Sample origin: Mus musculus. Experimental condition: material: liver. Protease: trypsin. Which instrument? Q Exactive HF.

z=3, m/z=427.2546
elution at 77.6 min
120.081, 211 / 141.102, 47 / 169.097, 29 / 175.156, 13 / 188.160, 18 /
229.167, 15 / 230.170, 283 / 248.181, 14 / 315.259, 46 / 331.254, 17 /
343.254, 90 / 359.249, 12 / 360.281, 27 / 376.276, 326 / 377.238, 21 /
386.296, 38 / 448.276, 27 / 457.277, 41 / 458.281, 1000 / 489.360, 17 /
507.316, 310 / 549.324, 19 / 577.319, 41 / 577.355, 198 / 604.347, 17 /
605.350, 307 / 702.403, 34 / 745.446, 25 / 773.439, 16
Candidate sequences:
1) [+229.1629]-LDFPAMK[+229.1629] - almost certain
Bond coverage: 6 of 6 | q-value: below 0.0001 | Organism: Mus musculus | Neutral mass: 1278.742 Da | Stretches of unproven order: none
Identified fragments:
ion	m/z
b2	458.281
y1	376.276
y2	507.316
b3	605.350
cleaved tag	230.170
imm F	120.081
a3	577.355
b1	343.254
int. PA-CO	141.102
a1	315.259
b4	702.403
int. PA	169.097
a5	745.446
b5	773.439
y1-NH3	359.249